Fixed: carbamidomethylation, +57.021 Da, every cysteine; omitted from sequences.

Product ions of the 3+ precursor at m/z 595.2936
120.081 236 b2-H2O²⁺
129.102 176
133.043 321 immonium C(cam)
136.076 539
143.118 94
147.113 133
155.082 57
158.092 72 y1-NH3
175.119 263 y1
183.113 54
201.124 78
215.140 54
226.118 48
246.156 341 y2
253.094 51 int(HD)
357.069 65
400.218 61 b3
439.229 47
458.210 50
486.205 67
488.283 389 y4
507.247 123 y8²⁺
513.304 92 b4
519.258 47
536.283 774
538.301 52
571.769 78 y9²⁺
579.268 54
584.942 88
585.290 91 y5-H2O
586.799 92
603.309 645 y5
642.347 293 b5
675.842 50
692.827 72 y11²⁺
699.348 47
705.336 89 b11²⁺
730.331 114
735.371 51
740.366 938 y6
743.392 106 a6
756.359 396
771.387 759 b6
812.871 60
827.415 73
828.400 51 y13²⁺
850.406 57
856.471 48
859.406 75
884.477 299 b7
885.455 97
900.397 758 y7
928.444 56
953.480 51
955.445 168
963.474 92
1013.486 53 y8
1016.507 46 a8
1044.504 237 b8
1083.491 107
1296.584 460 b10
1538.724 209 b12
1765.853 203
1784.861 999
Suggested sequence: KQE(me)LEEICHDLEAR
Chance of being right: 70%
Alternative assignments: K(me)QELEEICHDLEAR, 15%
The site of the modification is ambiguous.
From protein: Myosin-9 (MYH9, P35579); Protein's organism: Homo sapiens; Precursor neutral mass: 1782.859 Da

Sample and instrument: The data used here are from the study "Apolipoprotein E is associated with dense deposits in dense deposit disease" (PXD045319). Source organism: Homo sapiens. The sample: material: laser-microdissected glomeruli (FFPE kidney biopsy). Peptides were produced with trypsin as the protease.